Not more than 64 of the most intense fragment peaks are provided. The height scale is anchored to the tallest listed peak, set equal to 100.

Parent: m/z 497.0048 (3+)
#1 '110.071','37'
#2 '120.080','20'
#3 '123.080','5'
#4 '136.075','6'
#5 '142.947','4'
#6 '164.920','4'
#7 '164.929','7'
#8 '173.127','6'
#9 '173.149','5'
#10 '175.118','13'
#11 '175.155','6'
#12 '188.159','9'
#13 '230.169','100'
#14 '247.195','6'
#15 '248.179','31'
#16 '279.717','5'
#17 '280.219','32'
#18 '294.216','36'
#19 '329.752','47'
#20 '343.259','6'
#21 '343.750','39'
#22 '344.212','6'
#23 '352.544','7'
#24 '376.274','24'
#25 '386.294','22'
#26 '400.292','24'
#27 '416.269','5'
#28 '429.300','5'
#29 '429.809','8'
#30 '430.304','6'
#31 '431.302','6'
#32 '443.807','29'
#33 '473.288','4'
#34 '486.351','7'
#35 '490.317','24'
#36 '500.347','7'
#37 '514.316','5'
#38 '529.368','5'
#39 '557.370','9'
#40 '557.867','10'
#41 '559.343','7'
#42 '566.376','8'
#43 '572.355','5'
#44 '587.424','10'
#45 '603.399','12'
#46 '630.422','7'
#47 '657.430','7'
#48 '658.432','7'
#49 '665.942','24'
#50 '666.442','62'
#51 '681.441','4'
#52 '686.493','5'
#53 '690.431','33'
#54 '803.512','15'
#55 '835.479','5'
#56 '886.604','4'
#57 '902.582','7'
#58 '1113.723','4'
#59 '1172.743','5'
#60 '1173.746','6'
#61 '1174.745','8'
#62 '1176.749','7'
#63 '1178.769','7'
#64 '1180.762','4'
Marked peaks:
376.274	y(1) +K[+229.1629]
490.317	y(2) +N
603.399	y(3) +L
690.431	y(4) +S
803.512	y(5) +I
902.582	y(6) +V
587.424	b(1) +[+229.1629]-K[+229.1629]
294.216	b(1)^2
686.493	b(2) +V
343.750	b(2)^2
400.292	b(3)^2 +I
886.604	b(4) +S
443.807	b(4)^2
500.347	b(5)^2 +L
1113.723	b(6) +N
557.370	b(6)^2
473.288	y(2)-NH3
230.169	cleaved tag
557.867	b(6)^2 M+1
Peptide: [+229.1629]-K[+229.1629]VISLNK[+229.1629] (almost certain, 99%)
Mods: a TMT 6/10/11-plex tag on the N-terminus, a TMT 6/10/11-plex tag on K1 and a TMT 6/10/11-plex tag on K7
Calculated mass: 1488.0008 Da
Bonds covered: 6 of 6
Protein: Coiled-coil domain-containing protein 93 (Ccdc93, Q7TQK5)
Location: 318-324
Organism: Mus musculus
Precursor neutral mass: 1487.993 Da
Order not shown by the fragments: none

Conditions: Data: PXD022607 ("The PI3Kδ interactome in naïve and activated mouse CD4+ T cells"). Source organism: Mus musculus. Recorded for this sample: material: CD4+ T cell blasts; extract: streptavidin affinity purification; mixed: p110δ-AviTag vs control pull-down, unstimulated vs TCR-stimulated. The digest was prepared with trypsin. MS instrument: Q Exactive Plus | fragmentation: HCD.